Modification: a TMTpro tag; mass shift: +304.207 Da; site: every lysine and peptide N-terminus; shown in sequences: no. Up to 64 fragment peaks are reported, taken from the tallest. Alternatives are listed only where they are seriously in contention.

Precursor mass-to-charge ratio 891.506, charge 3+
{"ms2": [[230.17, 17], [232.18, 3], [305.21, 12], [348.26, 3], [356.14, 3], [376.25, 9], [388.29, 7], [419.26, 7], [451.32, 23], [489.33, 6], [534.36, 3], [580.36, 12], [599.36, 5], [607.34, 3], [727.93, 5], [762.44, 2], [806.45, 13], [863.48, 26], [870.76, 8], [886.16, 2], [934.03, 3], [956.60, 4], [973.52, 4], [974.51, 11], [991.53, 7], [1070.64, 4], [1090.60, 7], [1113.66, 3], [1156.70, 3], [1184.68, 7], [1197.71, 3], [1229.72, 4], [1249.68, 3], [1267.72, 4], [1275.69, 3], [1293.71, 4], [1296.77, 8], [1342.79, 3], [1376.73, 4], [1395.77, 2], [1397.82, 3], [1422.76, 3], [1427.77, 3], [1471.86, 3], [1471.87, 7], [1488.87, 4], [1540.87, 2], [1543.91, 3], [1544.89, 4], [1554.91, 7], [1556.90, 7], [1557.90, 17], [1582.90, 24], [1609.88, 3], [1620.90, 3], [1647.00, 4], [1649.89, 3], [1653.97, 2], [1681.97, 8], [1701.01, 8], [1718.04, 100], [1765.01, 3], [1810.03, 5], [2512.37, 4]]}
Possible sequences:
* NTSKGTVTGQVQGPEEK (very high)
Modified residues: only the fixed ones; Chemical formula: C96[13C]21H197N25[15N]6O38; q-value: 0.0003; Protein's organism: Mus musculus
Fragment assignments:
- 305.21: whole tag
- 356.14: int(PEE)
- 419.26: b1
- 451.32: y1
- 580.36: y2
- 599.36: b6^2
- 607.34: b3
- 727.93: b9^2
- 806.45: y4
- 863.48: y5
- 934.03: b13^2
- 973.52: y6-H2O
- 974.51: y6-NH3
- 991.53: y6
- 1090.60: y7
- 1197.71: b6
- 1275.69: y9
- 1296.77: b7
- 1376.73: y10
- 1397.82: b8
- 1554.91: a10
- 1582.90: b10
- 1653.97: a11
- 1681.97: b11
- 1810.03: b12

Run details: The material is from Mus musculus. Recorded for this sample: strain: C57BL/6J; genotype: wild type; mixed in run: ages 6, 15, 24 and 30 months. Digestion: trypsin. Spectra were acquired on Orbitrap Fusion Lumos.